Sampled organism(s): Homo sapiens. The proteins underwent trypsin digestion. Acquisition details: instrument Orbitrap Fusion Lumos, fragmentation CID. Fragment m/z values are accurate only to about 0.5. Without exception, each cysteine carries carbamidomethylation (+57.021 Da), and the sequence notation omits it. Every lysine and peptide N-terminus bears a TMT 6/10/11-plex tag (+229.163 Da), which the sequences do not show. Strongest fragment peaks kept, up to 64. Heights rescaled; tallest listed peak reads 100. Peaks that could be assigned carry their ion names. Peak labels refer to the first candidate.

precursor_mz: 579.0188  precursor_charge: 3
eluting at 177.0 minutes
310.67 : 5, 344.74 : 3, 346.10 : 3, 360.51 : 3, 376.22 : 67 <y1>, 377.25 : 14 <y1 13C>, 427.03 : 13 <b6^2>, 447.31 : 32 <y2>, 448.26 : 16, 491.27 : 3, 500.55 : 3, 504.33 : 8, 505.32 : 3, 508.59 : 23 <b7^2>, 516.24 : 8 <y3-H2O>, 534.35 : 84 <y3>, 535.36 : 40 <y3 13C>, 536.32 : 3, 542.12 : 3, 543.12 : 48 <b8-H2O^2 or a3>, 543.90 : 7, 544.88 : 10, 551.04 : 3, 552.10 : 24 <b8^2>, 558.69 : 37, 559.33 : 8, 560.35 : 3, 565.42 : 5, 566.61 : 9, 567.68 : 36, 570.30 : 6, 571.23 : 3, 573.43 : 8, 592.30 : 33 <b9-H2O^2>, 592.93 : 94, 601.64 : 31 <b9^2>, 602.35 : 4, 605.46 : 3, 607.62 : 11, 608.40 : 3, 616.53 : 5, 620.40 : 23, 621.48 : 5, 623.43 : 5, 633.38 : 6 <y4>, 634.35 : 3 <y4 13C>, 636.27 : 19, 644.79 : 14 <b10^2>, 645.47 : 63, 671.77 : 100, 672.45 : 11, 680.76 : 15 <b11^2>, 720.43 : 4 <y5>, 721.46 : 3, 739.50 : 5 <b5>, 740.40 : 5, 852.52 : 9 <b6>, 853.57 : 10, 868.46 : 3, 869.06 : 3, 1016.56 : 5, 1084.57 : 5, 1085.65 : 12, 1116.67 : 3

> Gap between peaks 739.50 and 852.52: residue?
Spacing 113.02 -> leucine or isoleucine (L/I), residue mass 113.08.

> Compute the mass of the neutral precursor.
1734.035 Da, which is the difference m/z − 1.00728 multiplied by 3.

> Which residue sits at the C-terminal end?
K, that is, lysine.

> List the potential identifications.
1. LDLPALYSVSAK (prob. 99%)

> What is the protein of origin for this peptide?
ATPase family AAA domain-containing protein 2B (ATAD2B, Q9ULI0), residues 799 to 810.